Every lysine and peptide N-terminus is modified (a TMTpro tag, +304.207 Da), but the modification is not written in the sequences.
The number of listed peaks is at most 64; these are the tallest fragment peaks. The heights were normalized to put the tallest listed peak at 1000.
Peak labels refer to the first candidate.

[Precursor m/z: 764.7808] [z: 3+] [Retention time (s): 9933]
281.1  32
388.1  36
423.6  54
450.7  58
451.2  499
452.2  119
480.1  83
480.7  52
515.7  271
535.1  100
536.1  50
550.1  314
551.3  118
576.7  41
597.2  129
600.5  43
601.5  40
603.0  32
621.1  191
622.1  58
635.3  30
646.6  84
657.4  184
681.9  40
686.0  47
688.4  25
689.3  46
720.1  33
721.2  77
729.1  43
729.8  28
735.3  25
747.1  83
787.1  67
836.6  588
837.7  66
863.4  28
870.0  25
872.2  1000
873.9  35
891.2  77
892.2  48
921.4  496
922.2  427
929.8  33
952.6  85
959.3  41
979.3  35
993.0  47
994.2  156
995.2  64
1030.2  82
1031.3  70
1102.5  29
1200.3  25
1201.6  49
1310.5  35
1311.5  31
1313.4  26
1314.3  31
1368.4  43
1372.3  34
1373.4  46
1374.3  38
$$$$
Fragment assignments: y1 (451.2), y2 (550.1), y3 (621.1), y6 (922.2), y7 (979.3), y15^2 (929.8), b5 (891.2), b8 (1200.3), b9 (1313.4), b9^2 (657.4), b13^2 (836.6), b14^2 (872.2), b15^2 (921.4), a2 (535.1), y1 13C (452.2), y2 13C (551.3), y3 13C (622.1), b5 13C (892.2)
Likeliest peptide: EENLTPIVIGSDVAVK
Reliability: 0.99
Next best: none
Mods: only the fixed ones; Formula: C90[13C]14H176N20[15N]4O32; Backbone bonds with an ion: 8 of 15; Order not fixed by the main ion series: E2-T5, P6-V8, S11-V13

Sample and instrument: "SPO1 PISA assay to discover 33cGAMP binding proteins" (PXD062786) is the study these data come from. This one is from Bacillus phage SPO1. Conditions of this sample: material: phage-infected cell lysate; extract: soluble protein after heat treatment (PISA); multiplexed conditions: buffer control, 3′3′-cGAMP 200 µM, 3′3′-cGG 200 µM; heat gradient 48–58 °C. Enzymatic digestion was performed using trypsin. Instrument used: Orbitrap Eclipse. Fragmentation used: CID. Low-resolution MS/MS; allow 0.5 m/z on fragment masses.